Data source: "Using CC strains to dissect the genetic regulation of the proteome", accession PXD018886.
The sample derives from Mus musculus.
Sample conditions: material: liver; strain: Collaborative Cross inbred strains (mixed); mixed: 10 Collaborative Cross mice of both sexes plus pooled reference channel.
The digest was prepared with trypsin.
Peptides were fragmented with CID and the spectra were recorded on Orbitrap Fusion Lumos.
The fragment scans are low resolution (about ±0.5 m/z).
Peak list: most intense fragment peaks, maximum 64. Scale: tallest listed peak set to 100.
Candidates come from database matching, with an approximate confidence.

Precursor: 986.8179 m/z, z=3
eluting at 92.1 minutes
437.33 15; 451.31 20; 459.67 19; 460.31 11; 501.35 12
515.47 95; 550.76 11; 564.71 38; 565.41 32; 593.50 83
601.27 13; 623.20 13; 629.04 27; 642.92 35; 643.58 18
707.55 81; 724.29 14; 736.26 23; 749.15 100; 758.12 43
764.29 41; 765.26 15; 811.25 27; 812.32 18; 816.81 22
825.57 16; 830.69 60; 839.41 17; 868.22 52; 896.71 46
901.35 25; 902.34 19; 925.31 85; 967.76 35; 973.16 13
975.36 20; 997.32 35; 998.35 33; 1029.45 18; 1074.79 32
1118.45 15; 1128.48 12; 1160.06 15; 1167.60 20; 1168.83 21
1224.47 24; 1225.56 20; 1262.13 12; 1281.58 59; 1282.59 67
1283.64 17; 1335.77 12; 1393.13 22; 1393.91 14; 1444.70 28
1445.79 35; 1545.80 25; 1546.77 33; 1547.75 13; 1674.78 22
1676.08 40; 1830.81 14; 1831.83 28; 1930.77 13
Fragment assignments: y3 at 437.33 | y4 at 623.20 | y5 at 724.29 | y6 at 811.25 | y7 at 997.32 | y9 at 1167.60 | y10 at 1224.47 | y11 at 1281.58 | y12 at 1444.70 | y13 at 1545.80 | y14 at 1674.78 | y16 at 1830.81 | b4 at 601.27 | b5 at 764.29 | b6 at 901.35 | b6++ at 451.31 | b7++ at 515.47 | b8 at 1128.48 | b8++ at 564.71 | b9++ at 593.50 | b10++ at 642.92 | b11++ at 707.55 | b12++ at 758.12 | b13++ at 839.41 | b14++ at 868.22 | b15++ at 896.71 | b16++ at 925.31 | b18++ at 1074.79 | b19++ at 1118.45 | b20++ at 1168.83 | b23++ at 1393.13 | a5 at 736.26 | b7 or y18++ at 1029.45 | b20-NH3++ or b20-H2O++ at 1160.06 | b5 isotope at 765.26 | y6 isotope at 812.32 | b6 isotope at 902.34 | y10 isotope at 1225.56
Peptide matches:
- (+229.16)-SQVGYHQVGVETYGGGIWSTWFDR: 0.99
PTMs: a TMT 6/10/11-plex tag on the N-terminus; Molecular formula: C133[13C]4H193N34[15N]O39; Theoretical neutral mass: 2957.4299 Da; Precursor error: +0.7 ppm; Explained intensity: 63%; Bond coverage: 19 of 23; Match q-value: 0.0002; Precursor neutral mass: 2957.432 Da